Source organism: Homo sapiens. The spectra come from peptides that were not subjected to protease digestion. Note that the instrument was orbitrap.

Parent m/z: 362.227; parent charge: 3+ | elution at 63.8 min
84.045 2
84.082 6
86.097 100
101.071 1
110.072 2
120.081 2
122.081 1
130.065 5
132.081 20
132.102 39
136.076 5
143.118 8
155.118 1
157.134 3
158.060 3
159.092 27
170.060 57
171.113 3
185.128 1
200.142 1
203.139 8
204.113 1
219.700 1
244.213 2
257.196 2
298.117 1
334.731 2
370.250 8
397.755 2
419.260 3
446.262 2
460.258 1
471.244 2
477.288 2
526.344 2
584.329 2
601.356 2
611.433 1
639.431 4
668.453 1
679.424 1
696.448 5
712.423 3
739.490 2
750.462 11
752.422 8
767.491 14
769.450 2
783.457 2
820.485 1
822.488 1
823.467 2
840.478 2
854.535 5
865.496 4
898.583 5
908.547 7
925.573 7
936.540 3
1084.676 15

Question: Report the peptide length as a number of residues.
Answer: Its length is 9 residues.

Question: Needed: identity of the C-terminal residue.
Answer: Leucine or isoleucine [L/I].

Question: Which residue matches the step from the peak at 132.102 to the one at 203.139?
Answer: Peak-to-peak difference 71.037; matches alanine (A), residue mass 71.037.

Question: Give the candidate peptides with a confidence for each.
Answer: WQRLKGLAL
P(correct): 0.99

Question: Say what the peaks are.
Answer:
immonium Q-NH3	84.045
immonium K-NH3	84.082
immonium L/I	86.097
immonium Q	101.071
y1	132.102
int GL-CO	143.118
immonium W	159.092
int GL	171.113
y2-H2O	185.128
y2	203.139
b2-NH3	298.117
b3	471.244
b8²⁺	477.288
int QRLK	526.344
b4	584.329
b5	712.423
b6-NH3	752.422
b6	769.450
b7-NH3	865.496
y8	898.583
b8-NH3	936.540

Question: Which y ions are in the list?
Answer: y1, y2 and y8.

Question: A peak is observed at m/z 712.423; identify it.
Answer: The ion b5 accounts for m/z 712.423: the first 5 residues (WQRLK), charge 1+.